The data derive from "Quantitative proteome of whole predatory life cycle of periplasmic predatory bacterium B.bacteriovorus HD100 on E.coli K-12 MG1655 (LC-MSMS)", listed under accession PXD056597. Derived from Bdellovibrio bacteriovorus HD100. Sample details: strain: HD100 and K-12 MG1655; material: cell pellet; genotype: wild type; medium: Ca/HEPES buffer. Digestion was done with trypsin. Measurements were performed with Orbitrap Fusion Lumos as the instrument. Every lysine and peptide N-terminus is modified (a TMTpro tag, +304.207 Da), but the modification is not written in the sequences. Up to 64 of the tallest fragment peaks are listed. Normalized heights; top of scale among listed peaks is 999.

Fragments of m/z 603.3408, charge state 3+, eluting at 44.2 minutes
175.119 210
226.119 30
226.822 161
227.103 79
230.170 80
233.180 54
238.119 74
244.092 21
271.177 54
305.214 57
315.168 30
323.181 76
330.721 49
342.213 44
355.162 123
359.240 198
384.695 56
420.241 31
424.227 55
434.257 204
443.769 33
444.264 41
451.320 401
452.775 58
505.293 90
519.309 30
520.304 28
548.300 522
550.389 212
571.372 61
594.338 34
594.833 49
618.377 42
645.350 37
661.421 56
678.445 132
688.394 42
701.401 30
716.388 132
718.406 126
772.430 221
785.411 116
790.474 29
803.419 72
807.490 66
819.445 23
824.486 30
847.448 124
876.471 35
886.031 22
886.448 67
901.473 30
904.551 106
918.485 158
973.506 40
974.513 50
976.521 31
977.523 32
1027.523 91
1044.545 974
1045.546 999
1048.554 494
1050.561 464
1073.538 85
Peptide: ENPASTPEQVK
Assignment confidence: 99%
Chemical formula: C66[13C]14H132N16[15N]4O26
Calculated mass: 1806.9973 Da
Precursor mass error: +1.8 ppm
Intensity explained: 28%
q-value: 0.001
Source protein: Biopterin-dependent aromatic amino acid hydroxylase family profile domain-containing protein (Bd3537, Q6MHK4)
Location: 172-182
Protein's organism: Bdellovibrio bacteriovorus
Order not shown by the fragments: none
Labelled peaks: cleaved tag = 305.214, int(PEQ) = 355.162, b1 = 434.257, y5-H2O^2+ = 443.769, y5-NH3^2+ = 444.264, y1 = 451.320, y5^2+ = 452.775, a2 = 520.304, b2 = 548.300, y2 = 550.389, b3 = 645.350, y3-NH3 = 661.421, y3 = 678.445, a4 = 688.394, b4 = 716.388, b5-H2O = 785.411, b5 = 803.419, y4 = 807.490